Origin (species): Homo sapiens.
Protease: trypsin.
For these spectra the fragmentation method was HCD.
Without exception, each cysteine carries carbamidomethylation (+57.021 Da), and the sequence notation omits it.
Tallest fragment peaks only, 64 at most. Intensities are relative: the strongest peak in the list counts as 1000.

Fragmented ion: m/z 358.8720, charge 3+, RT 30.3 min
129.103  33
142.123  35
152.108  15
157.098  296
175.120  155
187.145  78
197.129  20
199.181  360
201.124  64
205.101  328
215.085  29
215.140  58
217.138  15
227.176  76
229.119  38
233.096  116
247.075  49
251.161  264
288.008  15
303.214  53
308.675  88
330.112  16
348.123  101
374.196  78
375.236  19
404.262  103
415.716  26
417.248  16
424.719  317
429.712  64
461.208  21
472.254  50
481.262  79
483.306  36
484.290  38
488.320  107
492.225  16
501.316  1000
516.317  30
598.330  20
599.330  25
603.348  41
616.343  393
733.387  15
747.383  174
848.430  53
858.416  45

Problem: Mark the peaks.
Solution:
175.120  y1+ +R
303.214  y2+ +K
404.262  y3+ +T
501.316  y4+ +P
251.161  y4++
616.343  y5+ +D
308.675  y5++
747.383  y6+ +M
374.196  y6++
848.430  y7+ +T
424.719  y7++
481.262  y8++ +L
227.176  b2+ +LL
483.306  y4-H2O+
484.290  y4-NH3+
598.330  y5-H2O+
415.716  y7-H2O++
472.254  y8-H2O++
199.181  a2+
187.145  int(LT-CO)
197.129  int(LT-H2O)
205.101  int(TM-CO)
215.085  int(TM-H2O)
215.140  int(LT)
233.096  int(TM)
247.075  int(MD)
330.112  int(TMD-H2O)
348.123  int(TMD)
461.208  int(LTMD)

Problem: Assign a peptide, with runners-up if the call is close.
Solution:
1. LLTMDPTKR: high

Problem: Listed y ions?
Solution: y1, y2, y3, y4, y5, y6, y7 and y8.

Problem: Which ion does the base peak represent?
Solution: The signal at m/z 501.316 corresponds to y4+, namely the last 4 residues (PTKR), charge 1+.

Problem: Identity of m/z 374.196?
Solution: That peak, m/z 374.196, is y6++: the last 6 residues (MDPTKR), charge 2+.